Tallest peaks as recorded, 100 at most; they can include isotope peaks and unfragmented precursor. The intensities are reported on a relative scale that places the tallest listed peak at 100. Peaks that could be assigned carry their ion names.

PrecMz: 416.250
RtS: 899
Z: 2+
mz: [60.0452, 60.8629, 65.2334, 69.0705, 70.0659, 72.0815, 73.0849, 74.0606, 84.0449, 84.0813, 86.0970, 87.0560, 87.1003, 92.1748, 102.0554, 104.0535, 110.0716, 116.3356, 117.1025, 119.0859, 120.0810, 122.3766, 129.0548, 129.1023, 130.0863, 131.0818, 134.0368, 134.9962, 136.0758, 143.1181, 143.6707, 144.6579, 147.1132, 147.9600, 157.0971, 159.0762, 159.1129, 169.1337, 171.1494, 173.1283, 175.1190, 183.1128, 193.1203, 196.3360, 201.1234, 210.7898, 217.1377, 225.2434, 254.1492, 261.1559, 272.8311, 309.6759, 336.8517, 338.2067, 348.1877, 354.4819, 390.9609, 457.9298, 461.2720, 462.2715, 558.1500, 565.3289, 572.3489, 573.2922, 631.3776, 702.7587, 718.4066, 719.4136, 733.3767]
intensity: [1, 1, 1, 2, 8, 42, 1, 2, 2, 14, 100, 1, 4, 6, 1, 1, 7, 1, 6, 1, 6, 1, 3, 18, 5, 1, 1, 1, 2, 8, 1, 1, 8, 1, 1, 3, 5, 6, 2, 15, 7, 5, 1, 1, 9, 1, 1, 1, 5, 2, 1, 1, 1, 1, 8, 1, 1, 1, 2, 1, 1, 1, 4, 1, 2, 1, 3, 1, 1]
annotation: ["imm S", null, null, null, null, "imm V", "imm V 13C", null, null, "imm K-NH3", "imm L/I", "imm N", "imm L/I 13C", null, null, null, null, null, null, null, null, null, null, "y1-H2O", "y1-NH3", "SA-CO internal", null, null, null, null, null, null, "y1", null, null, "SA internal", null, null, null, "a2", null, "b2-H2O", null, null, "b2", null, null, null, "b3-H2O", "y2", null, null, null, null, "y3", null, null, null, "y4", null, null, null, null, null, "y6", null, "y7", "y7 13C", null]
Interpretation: ISAVISNK (prob. 0.99)
Modified residues: none; Theoretical neutral mass: 830.4862 Da; Bond coverage: 6 of 7; From protein: Phosphoribosylglycinamide formyltransferase (purN, B6EJU4); Residues: 32-39; Measured neutral mass: 830.485 Da; Residues whose order the peaks leave open: A3-V4

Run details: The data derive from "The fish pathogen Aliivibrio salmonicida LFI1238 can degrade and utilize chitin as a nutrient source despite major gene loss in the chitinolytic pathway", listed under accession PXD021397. Sample origin: Aliivibrio salmonicida LFI1238. Recorded for this sample: strain: LFI1238; medium: minimal medium with 1% beta-chitin as sole carbon source; time: mid-exponential phase. Enzyme used for proteolysis: trypsin. The instrument was Q Exactive, and the fragmentation method was HCD.